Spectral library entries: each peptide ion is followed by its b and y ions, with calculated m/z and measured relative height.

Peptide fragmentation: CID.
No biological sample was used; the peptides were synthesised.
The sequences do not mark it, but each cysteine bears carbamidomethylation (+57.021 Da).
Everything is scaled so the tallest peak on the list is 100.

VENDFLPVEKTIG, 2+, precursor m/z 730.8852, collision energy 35
229.1183   4.0 <b2>
290.1711   1.3 <y3>
343.1612   5.3 <b3>
372.2185   2.7 <y7²⁺>
418.2660   20.0 <y4>
428.7606   16.0 <y8²⁺>
458.1881   10.7 <b4>
502.2948   2.7 <y9²⁺>
547.3086   14.7 <y5>
559.8082   8.0 <y10²⁺>
586.3033   8.0 <b10²⁺>
605.2566   18.7 <b5>
616.8297   6.7 <y11²⁺>
636.8271   70.7 <b11²⁺>
646.3770   8.0 <y6>
681.3510   14.7 <y12²⁺>
693.3692   100.0 <b12²⁺>
718.3406   49.3 <b6>
743.4298   96.0 <y7>
815.3934   9.3 <b7>
856.5139   22.7 <y8>
914.4618   14.7 <b8>
1003.5823   12.0 <y9>
1043.5044   20.0 <b9>
1118.6093   4.0 <y10>
1171.5994   8.0 <b10>
1232.6521   9.3 <y11>
1272.6471   28.0 <b11>

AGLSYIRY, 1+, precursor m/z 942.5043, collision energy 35
329.1819   3.0 <b4>
338.1823   6.1 <y2>
451.2664   6.1 <y3>
492.2453   18.2 <b5>
605.3293   12.1 <b6>
614.3297   9.1 <y4>
701.3617   6.1 <y5>
761.4304   100.0 <b7>
814.4457   6.1 <y6>
871.4672   6.1 <y7>

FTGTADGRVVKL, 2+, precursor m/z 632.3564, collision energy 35
249.1234   10.0 <b2>
260.1969   19.0 <y2>
306.1448   2.0 <b3>
336.2318   1.0 <y6²⁺>
359.2653   5.0 <y3>
393.7452   1.0 <y7²⁺>
403.6932   2.0 <b8²⁺>
407.1925   6.0 <b4>
429.2638   4.0 <y8²⁺>
453.2274   3.0 <b9²⁺>
458.3337   5.0 <y4>
478.2296   6.0 <b5>
479.7876   13.0 <y9²⁺>
502.7616   7.0 <b10²⁺>
508.2984   48.0 <y10²⁺>
558.8222   42.0 <y11²⁺>
566.8091   24.0 <b11²⁺>
593.2566   88.0 <b6>
614.4348   89.0 <y5>
650.2780   4.0 <b7>
671.4563   56.0 <y6>
786.4832   31.0 <y7>
806.3792   14.0 <b8>
857.5203   35.0 <y8>
905.4476   19.0 <b9>
958.5680   7.0 <y9>
1004.5160   100.0 <b10>
1015.5895   33.0 <y10>
1116.6372   2.0 <y11>

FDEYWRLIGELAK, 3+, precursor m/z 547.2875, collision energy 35
218.1499   2.0 <y2>
263.1026   22.0 <b2>
315.6947   1.0 <y6²⁺>
331.2340   3.0 <y3>
392.1452   6.0 <b3>
449.1981   7.0 <b6²⁺>
450.2873   9.0 <y8²⁺>
460.2766   2.0 <y4>
505.7402   7.0 <b7²⁺>
517.2980   36.0 <y5>
555.2086   2.0 <b4>
562.2822   5.0 <b8²⁺>
624.8586   30.0 <y10²⁺>
630.3821   7.0 <y6>
655.3142   37.0 <b10²⁺>
689.3799   100.0 <y11²⁺>
711.8563   3.0 <b11²⁺>
741.2878   1.0 <b5>
743.4662   7.0 <y7>
746.8934   55.0 <y12²⁺>
897.3890   1.0 <b6>
1010.4730   2.0 <b7>

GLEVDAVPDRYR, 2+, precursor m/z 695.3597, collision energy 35
300.1554   3.0 <b3>
338.1823   10.0 <y2>
399.2238   2.0 <b4>
403.2194   3.0 <y6²⁺>
438.7379   100.0 <y7²⁺>
494.2834   31.0 <y3>
496.2514   7.0 <y8²⁺>
514.2507   4.0 <b5>
526.7722   1.0 <b10²⁺>
545.7856   29.0 <y9²⁺>
585.2878   11.0 <b6>
608.3038   2.0 <b11²⁺>
609.3104   1.0 <y4>
610.3069   8.0 <y10²⁺>
666.8489   8.0 <y11²⁺>
684.3563   6.0 <b7>
706.3631   7.0 <y5>
781.4091   1.0 <b8>
805.4315   1.0 <y6>
876.4686   4.0 <y7>
896.4360   1.0 <b9>
991.4955   2.0 <y8>
1052.5371   3.0 <b10>
1090.5640   1.0 <y9>
1215.6005   6.0 <b11>

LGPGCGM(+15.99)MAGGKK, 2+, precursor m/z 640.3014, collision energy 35
389.2507   2.4 <y4>
460.2878   2.4 <y5>
478.2115   1.2 <y9²⁺>
485.2177   3.6 <b5>
506.7223   2.4 <y10²⁺>
555.2487   100.0 <y11²⁺>
567.2487   1.2 <b12²⁺>
583.7594   33.3 <y12²⁺>
591.3283   1.2 <y6>
738.3637   1.2 <y7>
795.3851   8.3 <y8>
820.3150   2.4 <b8>
891.3522   3.6 <b9>
948.3736   1.2 <b10>
955.4158   3.6 <y9>
1005.3951   2.4 <b11>
1012.4373   2.4 <y10>
1109.4900   2.4 <y11>
1133.4900   6.0 <b12>

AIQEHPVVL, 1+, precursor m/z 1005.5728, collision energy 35
427.2915   5.0 <y4>
442.2296   4.0 <b4>
564.3504   4.0 <y5>
579.2885   65.0 <b5>
676.3413   6.0 <b6>
693.3930   2.0 <y6>
775.4097   32.0 <b7>
821.4516   3.0 <y7>
874.4781   100.0 <b8>

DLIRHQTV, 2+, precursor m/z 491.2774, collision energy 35
219.1339   6.4 <y2>
229.1183   6.4 <b2>
342.2024   6.4 <b3>
347.1925   2.1 <y3>
377.2219   12.8 <y6²⁺>
382.2141   34.0 <b6²⁺>
432.7379   100.0 <b7²⁺>
433.7640   36.2 <y7²⁺>
484.2514   4.3 <y4>
498.3035   6.4 <b4>
635.3624   21.3 <b5>
640.3525   17.0 <y5>
753.4366   8.5 <y6>
763.4210   12.8 <b6>

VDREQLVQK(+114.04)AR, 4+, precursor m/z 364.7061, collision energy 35
175.1190   7.0 <y1>
215.1026   3.0 <b2>
239.1452   1.0 <y5³⁺>
244.6506   3.0 <y3²⁺>
246.1561   19.0 <y2>
250.6268   2.0 <b4²⁺>
276.8398   1.0 <y6³⁺>
308.6799   9.0 <y4²⁺>
314.6561   5.0 <b5²⁺>
358.2141   3.0 <y5²⁺>
371.2037   10.0 <b3>
404.2228   8.0 <b9³⁺>
414.5739   2.0 <y9³⁺>
414.7561   38.0 <y6²⁺>
420.7323   9.0 <b7²⁺>
427.9019   6.0 <b10³⁺>
452.9163   100.0 <y10³⁺>
484.7616   2.0 <b8²⁺>
488.2939   21.0 <y3>
500.2463   1.0 <b4>
616.3525   18.0 <y4>
628.3049   3.0 <b5>
715.4210   1.0 <y5>
741.3890   7.0 <b6>

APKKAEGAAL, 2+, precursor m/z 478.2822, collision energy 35
169.0972   8.0 <b2>
203.1390   25.0 <y2>
274.1761   2.0 <y3>
297.1921   7.0 <b3>
313.1870   4.0 <b6²⁺>
331.1976   3.0 <y4>
341.6978   15.0 <b7²⁺>
377.2163   60.0 <b8²⁺>
394.2372   54.0 <y8²⁺>
412.7349   100.0 <b9²⁺>
425.2871   5.0 <b4>
442.7636   87.0 <y9²⁺>
460.2402   22.0 <y5>
496.3242   8.0 <b5>
531.2773   4.0 <y6>
625.3668   22.0 <b6>
659.3723   21.0 <y7>
682.3882   4.0 <b7>
753.4254   39.0 <b8>
787.4672   18.0 <y8>
824.4625   9.0 <b9>
884.5200   2.0 <y9>